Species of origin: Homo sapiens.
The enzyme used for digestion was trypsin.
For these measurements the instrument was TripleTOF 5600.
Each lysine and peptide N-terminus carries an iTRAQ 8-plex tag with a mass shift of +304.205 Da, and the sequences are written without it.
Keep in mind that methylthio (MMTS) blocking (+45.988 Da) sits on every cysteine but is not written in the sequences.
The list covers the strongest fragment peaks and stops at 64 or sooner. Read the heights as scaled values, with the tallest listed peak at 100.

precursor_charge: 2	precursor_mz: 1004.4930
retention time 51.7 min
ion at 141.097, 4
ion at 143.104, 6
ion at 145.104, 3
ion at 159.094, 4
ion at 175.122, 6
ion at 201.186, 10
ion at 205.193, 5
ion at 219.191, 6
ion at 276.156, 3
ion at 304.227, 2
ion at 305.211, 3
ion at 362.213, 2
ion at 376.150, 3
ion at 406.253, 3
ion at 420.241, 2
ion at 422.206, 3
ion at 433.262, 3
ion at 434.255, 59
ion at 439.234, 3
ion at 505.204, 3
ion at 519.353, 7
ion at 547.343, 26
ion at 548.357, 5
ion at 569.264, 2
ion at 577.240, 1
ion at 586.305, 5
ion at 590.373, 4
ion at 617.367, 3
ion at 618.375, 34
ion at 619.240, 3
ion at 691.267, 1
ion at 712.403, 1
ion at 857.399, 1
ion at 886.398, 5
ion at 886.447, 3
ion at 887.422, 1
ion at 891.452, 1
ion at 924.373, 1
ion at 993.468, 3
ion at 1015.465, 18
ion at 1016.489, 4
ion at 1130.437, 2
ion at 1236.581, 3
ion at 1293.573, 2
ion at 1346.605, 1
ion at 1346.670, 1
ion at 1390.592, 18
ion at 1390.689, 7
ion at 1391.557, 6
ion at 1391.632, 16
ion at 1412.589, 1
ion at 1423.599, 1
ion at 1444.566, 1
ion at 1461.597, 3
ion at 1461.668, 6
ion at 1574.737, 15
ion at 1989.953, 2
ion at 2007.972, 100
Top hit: ELAPYDENWFYTR 0.99
Modifications: only the fixed ones
Mass error: +1.7 ppm
Explained intensity: 50%
Bond coverage: 9 of 12
Taxon: Homo sapiens
Ions assigned:
159.094: Imm-W
175.122: y1
376.150: int. PYD
406.253: a1
422.206: y3-NH3
434.255: b1
439.234: y3
519.353: a2
547.343: b2
569.264: y4-NH3
586.305: y4
590.373: a3
618.375: b3
619.240: int. PYDEN
1015.465: y7
1236.581: b8
1293.573: y9
1390.592: y10
1461.668: y11
1574.737: y12